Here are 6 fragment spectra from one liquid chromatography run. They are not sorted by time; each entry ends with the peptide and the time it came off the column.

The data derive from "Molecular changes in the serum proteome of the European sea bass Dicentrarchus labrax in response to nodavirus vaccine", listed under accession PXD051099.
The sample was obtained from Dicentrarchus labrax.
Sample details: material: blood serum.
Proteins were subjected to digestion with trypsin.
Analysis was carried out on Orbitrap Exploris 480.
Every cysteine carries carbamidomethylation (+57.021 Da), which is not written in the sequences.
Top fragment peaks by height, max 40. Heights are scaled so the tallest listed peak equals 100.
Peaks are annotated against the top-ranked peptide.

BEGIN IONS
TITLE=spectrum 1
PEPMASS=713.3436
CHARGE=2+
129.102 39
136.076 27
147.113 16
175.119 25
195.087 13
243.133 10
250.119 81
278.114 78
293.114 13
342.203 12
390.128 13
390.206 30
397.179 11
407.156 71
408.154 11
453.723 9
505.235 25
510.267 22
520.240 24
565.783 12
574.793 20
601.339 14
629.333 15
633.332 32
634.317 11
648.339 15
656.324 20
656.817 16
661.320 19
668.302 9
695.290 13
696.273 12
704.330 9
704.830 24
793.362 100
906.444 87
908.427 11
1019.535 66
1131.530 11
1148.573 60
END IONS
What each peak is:
imm. Y 136.076
y(1) 175.119
internal EL 243.133
a(2) 250.119
b(2) 278.114
internal YE 293.114
b(3)-NH3 390.128
y(3) 390.206
y(6)^2 397.179
b(3) 407.156
y(7)^2 453.723
y(4) 505.235
y(8)^2 510.267
b(4) 520.240
y(9)-H2O^2 565.783
y(9)^2 574.793
b(5) 633.332
y(10)^2 656.324
precursor-H2O^2 704.330
precursor-NH3^2 704.830
b(6) 793.362
y(7) 906.444
y(8) 1019.535
y(9)-NH3 1131.530
y(9) 1148.573
Match: NYELLCKDNTR (confident)
Elution time: 30.5 minutes

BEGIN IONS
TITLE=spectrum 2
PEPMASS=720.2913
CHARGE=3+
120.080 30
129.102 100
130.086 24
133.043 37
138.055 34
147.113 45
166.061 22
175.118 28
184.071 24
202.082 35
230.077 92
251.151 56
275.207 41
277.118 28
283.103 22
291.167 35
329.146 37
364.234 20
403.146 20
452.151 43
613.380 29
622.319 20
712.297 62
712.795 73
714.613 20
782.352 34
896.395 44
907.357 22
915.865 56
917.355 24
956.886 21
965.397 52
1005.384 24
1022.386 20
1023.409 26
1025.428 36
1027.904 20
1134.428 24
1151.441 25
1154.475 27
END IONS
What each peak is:
y(1)-H2O 129.102
y(1)-NH3 130.086
imm. C(cam) 133.043
y(1) 147.113
a(2) 202.082
b(2) 230.077
y(2) 275.207
b(3) 329.146
y(5) 622.319
precursor-NH3^3 714.613
y(6) 782.352
y(7) 896.395
y(14)-NH3^2 907.357
y(14)^2 915.865
y(15)-NH3^2 956.886
y(15)^2 965.397
b(8) 1005.384
y(8) 1025.428
b(9) 1134.428
y(9) 1154.475
Match: NDVCRECAEENCSMQ[Deamidated]KK (probable)
Elution time: 17.2 minutes

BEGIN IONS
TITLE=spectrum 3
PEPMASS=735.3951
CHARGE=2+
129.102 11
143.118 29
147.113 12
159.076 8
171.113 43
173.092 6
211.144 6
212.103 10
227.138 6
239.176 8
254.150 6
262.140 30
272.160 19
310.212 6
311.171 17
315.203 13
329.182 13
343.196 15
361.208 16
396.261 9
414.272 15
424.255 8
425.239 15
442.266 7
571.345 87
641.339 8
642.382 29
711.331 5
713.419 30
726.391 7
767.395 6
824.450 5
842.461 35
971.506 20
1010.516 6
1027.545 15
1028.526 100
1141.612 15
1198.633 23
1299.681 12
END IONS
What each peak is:
y(1)-H2O 129.102
a(2) 143.118
y(1) 147.113
internal TG 159.076
b(2) 171.113
internal AT 173.092
internal PL 211.144
b(3)-H2O 254.150
y(2) 262.140
b(3) 272.160
internal PLV 310.212
b(4)-H2O 311.171
b(4) 329.182
y(3)-H2O 343.196
y(3) 361.208
a(5) 414.272
b(5)-H2O 424.255
internal PLVD 425.239
b(5) 442.266
y(5) 571.345
y(13)-H2O^2 641.339
y(6) 642.382
y(7) 713.419
precursor-H2O^2 726.391
y(8)-H2O 824.450
y(8) 842.461
y(9) 971.506
y(10)-H2O 1010.516
y(10) 1028.526
y(11) 1141.612
y(12) 1198.633
y(13) 1299.681
Match: VATGLGQ[Deamidated]EAAPLVDK (confident)
Elution time: 52.2 minutes

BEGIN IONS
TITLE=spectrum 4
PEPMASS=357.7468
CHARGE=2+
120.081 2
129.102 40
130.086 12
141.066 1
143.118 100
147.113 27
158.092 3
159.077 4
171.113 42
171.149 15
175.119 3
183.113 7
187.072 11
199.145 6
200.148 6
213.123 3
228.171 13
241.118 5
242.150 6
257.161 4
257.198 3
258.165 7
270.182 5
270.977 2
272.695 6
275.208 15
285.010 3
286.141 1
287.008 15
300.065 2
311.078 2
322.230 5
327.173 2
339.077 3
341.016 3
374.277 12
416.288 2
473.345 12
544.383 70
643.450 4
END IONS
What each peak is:
y(1)-H2O 129.102
y(1)-NH3 130.086
a(2) 143.118
y(1) 147.113
b(2) 171.113
internal VV-CO 171.149
internal VV 199.145
internal VK 228.171
b(3) 242.150
y(2)-H2O 257.198
internal VAV 270.182
y(5)^2 272.695
y(2) 275.208
y(6)^2 322.230
y(3) 374.277
y(4) 473.345
y(5) 544.383
y(6) 643.450
Match: AVAVVKK (confident)
Elution time: 14.2 minutes

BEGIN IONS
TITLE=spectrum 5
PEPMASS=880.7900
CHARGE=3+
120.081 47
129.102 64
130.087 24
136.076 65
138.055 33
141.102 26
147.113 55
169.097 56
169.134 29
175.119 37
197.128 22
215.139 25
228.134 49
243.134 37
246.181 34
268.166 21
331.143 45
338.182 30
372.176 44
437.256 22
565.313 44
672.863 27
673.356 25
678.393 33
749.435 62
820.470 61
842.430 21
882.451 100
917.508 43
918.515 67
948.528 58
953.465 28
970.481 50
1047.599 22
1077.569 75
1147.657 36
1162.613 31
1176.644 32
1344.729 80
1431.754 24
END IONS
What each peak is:
imm. Y 136.076
internal PA-CO 141.102
internal PA 169.097
y(1) 175.119
b(3) 228.134
internal PAV 268.166
y(2) 338.182
y(3) 437.256
y(4) 565.313
y(12)^2 672.863
y(5) 678.393
y(6) 749.435
y(7) 820.470
b(8) 842.430
y(8) 948.528
b(9)-NH3 953.465
b(9) 970.481
y(9) 1077.569
y(10) 1176.644
y(12) 1344.729
y(13) 1431.754
Match: GAVIQCVNQPAASPAVQ[Deamidated]QAAIQVYR (confident)
Elution time: 71.1 minutes

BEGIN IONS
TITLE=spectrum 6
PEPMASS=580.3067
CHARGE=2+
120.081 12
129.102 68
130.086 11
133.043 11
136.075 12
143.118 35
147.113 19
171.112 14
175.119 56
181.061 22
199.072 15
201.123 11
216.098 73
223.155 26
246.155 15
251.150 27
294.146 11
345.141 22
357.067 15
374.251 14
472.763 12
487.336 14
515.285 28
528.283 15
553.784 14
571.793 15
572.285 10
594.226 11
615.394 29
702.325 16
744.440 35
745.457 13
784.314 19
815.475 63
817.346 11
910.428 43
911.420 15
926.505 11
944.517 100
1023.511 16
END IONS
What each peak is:
y(1) 175.119
b(2)-NH3 199.072
b(2) 216.098
y(2) 246.155
b(3) 345.141
y(3) 374.251
y(8)^2 472.763
y(4) 487.336
y(9)-NH3^2 528.283
precursor-NH3^2 571.793
y(5) 615.394
y(6) 744.440
y(7) 815.475
y(8)-H2O 926.505
y(8) 944.517
Match: SQEAEQLKAR (confident)
Elution time: 23.1 minutes